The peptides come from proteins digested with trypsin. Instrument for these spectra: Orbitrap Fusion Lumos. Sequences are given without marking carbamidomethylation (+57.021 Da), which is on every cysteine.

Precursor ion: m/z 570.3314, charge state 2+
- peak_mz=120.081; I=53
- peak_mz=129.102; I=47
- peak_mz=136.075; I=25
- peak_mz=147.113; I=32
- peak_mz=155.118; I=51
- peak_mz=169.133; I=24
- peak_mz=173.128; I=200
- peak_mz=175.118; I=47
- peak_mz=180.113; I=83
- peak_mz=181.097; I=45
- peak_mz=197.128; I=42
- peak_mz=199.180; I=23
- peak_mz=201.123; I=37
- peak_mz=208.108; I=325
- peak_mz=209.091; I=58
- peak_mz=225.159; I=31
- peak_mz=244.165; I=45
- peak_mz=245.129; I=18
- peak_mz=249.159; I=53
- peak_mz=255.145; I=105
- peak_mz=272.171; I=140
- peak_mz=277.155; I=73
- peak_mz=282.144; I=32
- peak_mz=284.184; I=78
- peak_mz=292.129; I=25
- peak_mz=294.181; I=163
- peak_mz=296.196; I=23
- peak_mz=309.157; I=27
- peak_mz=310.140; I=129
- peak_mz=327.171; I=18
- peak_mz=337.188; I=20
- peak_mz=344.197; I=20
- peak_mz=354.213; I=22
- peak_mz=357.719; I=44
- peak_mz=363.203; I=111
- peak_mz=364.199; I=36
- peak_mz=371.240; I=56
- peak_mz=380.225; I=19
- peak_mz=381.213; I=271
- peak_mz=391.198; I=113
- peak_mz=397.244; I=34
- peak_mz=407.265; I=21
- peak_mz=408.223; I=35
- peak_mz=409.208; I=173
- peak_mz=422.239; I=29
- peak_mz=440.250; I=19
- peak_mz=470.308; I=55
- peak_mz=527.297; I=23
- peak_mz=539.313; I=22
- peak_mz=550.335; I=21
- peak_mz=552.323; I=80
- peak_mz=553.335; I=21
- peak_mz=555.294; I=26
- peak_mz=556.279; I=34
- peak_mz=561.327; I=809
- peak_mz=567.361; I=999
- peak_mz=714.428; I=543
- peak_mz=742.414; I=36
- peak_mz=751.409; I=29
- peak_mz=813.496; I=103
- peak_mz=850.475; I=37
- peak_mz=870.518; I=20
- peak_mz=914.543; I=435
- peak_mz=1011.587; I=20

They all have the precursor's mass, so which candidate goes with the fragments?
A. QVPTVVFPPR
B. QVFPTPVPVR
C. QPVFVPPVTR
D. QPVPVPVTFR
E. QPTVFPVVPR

Answer: E

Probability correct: 99%
Annotation:
120.081: imm. F
169.133: PV-CO internal
173.128: TV-CO internal
175.118: y1+
197.128: PV internal
201.123: TV internal
208.108: b2-H2O+
209.091: b2-NH3+
245.129: FP internal
255.145: y2-NH3+
272.171: y2+
284.184: y5++
296.196: PVV internal
309.157: b3-H2O+
310.140: b3-NH3+
344.197: VFP internal
354.213: y3-NH3+
357.719: y6++
371.240: y3+
408.223: b4-H2O+
409.208: b4-NH3+
470.308: y4+
550.335: y5-NH3+
555.294: b5-H2O+
556.279: b5-NH3+
561.327: precursor-H2O++
567.361: y5+
714.428: y6+
751.409: b7-H2O+
813.496: y7+
850.475: b8-H2O+
914.543: y8+